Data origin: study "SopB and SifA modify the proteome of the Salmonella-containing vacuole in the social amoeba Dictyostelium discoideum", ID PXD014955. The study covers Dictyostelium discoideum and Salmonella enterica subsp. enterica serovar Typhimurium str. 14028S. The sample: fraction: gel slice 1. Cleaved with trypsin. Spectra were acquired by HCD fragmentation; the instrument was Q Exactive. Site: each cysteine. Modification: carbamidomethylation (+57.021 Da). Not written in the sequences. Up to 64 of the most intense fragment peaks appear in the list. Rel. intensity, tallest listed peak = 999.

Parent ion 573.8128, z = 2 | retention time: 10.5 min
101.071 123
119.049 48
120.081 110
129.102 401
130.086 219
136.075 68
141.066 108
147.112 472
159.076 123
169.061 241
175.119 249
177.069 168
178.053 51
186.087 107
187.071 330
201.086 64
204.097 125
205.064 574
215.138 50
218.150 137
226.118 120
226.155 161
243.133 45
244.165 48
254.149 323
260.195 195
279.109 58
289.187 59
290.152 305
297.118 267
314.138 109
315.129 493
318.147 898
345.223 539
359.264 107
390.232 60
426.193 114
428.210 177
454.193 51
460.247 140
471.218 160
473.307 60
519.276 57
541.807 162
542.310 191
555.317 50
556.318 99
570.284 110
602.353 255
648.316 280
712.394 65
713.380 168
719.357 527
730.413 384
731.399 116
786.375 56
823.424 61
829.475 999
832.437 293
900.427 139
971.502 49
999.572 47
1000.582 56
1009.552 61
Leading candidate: M[Oxidation]GIVQENVLK (high, 99%)
Formula: C49H87N13O16S; Intensity explained: 49%; Bonds covered: 9 of 9; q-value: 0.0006; Protein: Superoxide-generating NADPH oxidase heavy chain subunit A (noxA, Q9XYS3); Organism: Dictyostelium discoideum; Precursor neutral mass: 1145.611 Da
Identified fragments: y1 147.112, y2 260.195, y3 359.264, y4 473.307, y5 602.353, y6 730.413, y7 829.475, y9 999.572, b2 205.064, b3 318.147, y1-H2O 129.102, y1-NH3 130.086, y6-H2O 712.394, y6-NH3 713.380, b2-CH4SO 141.066, b3-CH4SO 254.149, b8-CH4SO 823.424, a2 177.069, a3 290.152, int. VQEN 471.218, Imm-Q 101.071, y9 isotope 1000.582